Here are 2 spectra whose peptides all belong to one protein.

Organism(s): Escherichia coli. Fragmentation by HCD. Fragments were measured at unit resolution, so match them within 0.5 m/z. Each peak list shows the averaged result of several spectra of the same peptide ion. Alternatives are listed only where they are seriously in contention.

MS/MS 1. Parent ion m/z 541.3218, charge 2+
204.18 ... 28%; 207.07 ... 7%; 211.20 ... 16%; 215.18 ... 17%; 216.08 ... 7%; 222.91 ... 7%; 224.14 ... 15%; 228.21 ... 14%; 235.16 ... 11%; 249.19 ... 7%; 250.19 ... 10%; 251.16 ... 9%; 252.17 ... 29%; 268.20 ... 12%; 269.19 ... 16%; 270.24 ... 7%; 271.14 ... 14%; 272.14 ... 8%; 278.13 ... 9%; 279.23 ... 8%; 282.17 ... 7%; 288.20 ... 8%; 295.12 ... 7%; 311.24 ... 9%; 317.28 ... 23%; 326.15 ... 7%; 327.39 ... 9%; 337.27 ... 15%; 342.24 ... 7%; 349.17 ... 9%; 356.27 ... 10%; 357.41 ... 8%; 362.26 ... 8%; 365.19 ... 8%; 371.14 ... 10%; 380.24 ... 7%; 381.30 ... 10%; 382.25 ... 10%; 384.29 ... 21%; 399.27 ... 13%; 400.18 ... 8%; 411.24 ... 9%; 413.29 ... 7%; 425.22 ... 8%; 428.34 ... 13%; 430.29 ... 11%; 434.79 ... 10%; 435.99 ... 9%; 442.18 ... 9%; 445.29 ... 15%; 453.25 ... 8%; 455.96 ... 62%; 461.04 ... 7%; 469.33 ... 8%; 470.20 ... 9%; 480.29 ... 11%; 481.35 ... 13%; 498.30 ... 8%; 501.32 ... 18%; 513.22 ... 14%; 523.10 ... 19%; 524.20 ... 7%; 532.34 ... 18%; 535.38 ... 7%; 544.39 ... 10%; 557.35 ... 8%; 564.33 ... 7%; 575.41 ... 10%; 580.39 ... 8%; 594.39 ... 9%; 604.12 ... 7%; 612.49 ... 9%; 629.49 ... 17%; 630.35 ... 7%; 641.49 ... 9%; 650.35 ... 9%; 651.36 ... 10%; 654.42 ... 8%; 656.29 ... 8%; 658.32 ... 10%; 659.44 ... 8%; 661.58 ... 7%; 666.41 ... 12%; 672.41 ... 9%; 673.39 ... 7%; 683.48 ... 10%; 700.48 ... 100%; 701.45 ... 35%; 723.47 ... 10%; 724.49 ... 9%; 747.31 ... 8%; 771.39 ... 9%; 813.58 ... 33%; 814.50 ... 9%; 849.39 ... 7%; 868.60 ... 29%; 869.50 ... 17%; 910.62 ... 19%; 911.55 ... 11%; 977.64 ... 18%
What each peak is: 700.48 = y7; 455.96 = y9++; 701.45 = y7 13C; 813.58 = y8; 252.17 = b3-NH3; 204.18 = y2; 317.28 = y3; 910.62 = y9; 501.32 = y5; 532.34 = prec-H2O++; 629.49 = y6; 269.19 = b3; 430.29 = y4; 911.55 = y9 13C; 683.48 = y7-NH3; 382.25 = b4; 814.50 = y8 13C; 365.19 = b4-NH3; 453.25 = b5; 630.35 = y6 13C; 413.29 = y4-NH3; 564.33 = b6-NH3
Best hit: NGPIAQALIGK - very strong

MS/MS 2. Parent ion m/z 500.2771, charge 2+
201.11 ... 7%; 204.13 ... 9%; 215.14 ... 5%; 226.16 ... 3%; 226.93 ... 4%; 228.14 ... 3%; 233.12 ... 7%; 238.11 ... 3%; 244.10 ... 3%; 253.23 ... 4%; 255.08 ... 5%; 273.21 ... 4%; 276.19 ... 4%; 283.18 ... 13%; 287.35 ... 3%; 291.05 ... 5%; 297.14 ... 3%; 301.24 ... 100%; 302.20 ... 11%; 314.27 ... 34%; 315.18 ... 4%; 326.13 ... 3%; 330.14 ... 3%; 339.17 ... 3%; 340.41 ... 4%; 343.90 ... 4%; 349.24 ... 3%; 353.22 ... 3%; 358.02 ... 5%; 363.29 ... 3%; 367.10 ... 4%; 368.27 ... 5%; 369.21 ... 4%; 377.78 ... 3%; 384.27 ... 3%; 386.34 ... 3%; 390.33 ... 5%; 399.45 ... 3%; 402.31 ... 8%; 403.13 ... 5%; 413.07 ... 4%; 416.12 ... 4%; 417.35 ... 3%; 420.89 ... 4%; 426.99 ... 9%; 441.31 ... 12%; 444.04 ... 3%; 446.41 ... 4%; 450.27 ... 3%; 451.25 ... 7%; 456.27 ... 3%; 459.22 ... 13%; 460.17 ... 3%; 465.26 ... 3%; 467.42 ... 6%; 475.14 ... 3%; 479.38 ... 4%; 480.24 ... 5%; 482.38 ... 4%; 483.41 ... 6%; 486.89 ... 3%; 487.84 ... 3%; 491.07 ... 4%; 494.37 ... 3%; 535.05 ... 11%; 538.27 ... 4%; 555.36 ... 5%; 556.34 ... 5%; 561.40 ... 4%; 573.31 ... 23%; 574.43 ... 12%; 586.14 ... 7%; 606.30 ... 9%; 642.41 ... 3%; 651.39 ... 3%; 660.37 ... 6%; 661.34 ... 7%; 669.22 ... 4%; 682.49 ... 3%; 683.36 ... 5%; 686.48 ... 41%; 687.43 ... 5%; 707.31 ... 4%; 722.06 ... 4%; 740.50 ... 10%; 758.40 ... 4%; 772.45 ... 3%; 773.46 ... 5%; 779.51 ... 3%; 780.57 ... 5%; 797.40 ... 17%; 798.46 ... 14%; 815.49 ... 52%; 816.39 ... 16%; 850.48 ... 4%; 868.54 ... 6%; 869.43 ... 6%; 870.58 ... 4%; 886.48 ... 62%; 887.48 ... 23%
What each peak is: 301.24 = y3; 886.48 = y9; 815.49 = y8; 686.48 = y7; 314.27 = b3; 887.48 = y9 13C; 573.31 = y6; 797.40 = y8-H2O; 816.39 = y8 13C; 459.22 = y5; 283.18 = y3-H2O; 441.31 = y5-H2O; 204.13 = y2; 402.31 = y4; 556.34 = y6-NH3; 687.43 = y7 13C; 555.36 = y6-H2O; 384.27 = y4-H2O; 460.17 = y5 13C
Best hit: IAELNGTPGK - very strong

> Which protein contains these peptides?
Enolase (eno, P0A6P9).

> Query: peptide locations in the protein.
NGPIAQALIGK (72-82), IAELNGTPGK (134-143).

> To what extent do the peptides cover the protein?
21 of the 432 residues, or 5%.